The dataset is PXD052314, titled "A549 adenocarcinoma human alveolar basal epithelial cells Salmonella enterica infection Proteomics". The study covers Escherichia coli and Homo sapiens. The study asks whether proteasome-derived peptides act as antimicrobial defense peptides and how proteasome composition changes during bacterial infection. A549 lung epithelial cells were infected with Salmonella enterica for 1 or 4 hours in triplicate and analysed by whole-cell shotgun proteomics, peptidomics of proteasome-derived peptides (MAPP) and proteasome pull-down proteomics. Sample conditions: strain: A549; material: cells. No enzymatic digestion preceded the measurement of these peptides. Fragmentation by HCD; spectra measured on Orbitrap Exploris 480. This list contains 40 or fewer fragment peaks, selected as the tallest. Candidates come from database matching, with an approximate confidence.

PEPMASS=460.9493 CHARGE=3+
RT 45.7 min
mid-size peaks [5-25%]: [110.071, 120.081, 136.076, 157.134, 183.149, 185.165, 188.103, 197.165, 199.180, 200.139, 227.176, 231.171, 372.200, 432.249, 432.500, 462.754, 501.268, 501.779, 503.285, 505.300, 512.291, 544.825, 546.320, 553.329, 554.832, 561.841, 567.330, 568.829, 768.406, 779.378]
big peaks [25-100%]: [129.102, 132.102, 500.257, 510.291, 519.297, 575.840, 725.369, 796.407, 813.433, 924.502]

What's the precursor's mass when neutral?
From (m/z − 1.00728) × 3 we get 1379.826 Da.

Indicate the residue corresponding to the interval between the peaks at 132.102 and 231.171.
That is a gap of 99.069, so it matches valine (V) (residue mass 99.068).

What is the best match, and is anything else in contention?
1. NTRQPQAKIIVL (99%)

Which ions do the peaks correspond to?
132.102,y1
188.103,a2
199.180,int(II-28)
200.139,int(AK)
227.176,int(II)
231.171,y2
372.200,b3
462.754,b8^2
500.257,b4
510.291,b9-18^2
519.297,b9^2
567.330,b10-17^2
575.840,b10^2
725.369,b6
768.406,a7
779.378,b7-17
796.407,b7
924.502,b8